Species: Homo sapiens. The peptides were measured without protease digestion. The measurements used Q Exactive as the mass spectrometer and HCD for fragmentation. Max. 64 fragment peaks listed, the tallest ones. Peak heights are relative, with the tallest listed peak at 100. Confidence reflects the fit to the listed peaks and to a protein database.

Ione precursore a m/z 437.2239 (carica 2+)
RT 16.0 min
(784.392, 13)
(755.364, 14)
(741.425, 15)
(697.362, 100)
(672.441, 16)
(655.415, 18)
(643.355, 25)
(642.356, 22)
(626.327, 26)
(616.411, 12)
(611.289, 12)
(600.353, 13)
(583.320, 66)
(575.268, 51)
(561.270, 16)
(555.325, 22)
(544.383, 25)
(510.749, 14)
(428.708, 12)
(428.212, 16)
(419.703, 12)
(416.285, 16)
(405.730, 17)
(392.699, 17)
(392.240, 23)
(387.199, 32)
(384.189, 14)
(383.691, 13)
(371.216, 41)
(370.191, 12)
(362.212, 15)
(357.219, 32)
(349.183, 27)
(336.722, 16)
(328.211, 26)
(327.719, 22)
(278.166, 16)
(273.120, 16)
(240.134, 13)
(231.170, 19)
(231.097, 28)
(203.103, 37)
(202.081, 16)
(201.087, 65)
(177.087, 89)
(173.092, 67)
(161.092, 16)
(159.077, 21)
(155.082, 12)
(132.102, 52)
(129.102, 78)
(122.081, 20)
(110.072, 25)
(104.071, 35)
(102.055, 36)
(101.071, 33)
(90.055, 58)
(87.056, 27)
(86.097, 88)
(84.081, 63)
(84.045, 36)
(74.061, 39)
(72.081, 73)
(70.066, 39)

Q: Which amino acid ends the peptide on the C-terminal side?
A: Alanine, A.

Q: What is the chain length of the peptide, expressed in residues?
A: 8 residues long.

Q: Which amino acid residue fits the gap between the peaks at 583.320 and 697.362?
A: For a gap of 114.042, the match is asparagine (N), with residue mass 114.043.

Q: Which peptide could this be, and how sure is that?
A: TERPVNSA, probability 0.99

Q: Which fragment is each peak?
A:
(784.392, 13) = b7
(755.364, 14) = y7-NH3
(741.425, 15) = ?
(697.362, 100) = b6
(672.441, 16) = ?
(655.415, 18) = ?
(643.355, 25) = y6
(642.356, 22) = ?
(626.327, 26) = y6-NH3
(616.411, 12) = ?
(611.289, 12) = ?
(600.353, 13) = ?
(583.320, 66) = b5
(575.268, 51) = ?
(561.270, 16) = ?
(555.325, 22) = a5
(544.383, 25) = ?
(510.749, 14) = ?
(428.708, 12) = p-NH3++
(428.212, 16) = p-H2O++
(419.703, 12) = ?
(416.285, 16) = ?
(405.730, 17) = ?
(392.699, 17) = b7++
(392.240, 23) = ?
(387.199, 32) = b3
(384.189, 14) = b7-NH3++
(383.691, 13) = b7-H2O++
(371.216, 41) = ?
(370.191, 12) = ?
(362.212, 15) = ?
(357.219, 32) = ?
(349.183, 27) = b6++
(336.722, 16) = ?
(328.211, 26) = ?
(327.719, 22) = ?
(278.166, 16) = ?
(273.120, 16) = y3-H2O
(240.134, 13) = ?
(231.170, 19) = ?
(231.097, 28) = b2
(203.103, 37) = a2
(202.081, 16) = ?
(201.087, 65) = ?
(177.087, 89) = y2
(173.092, 67) = ?
(161.092, 16) = ?
(159.077, 21) = y2-H2O
(155.082, 12) = ?
(132.102, 52) = ?
(129.102, 78) = ?
(122.081, 20) = ?
(110.072, 25) = ?
(104.071, 35) = ?
(102.055, 36) = imm. E
(101.071, 33) = ?
(90.055, 58) = y1
(87.056, 27) = imm. N
(86.097, 88) = ?
(84.081, 63) = ?
(84.045, 36) = imm. E-H2O
(74.061, 39) = a1
(72.081, 73) = imm. V
(70.066, 39) = imm. P

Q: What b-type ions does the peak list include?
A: b2, b3, b5, b6 and b7.

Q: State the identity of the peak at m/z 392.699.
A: The signal at m/z 392.699 corresponds to b7++, namely the first 7 residues (TERPVNS), charge 2+.

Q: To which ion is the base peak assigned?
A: Peak m/z 697.362 -> b6: the first 6 residues (TERPVN), charge 1+.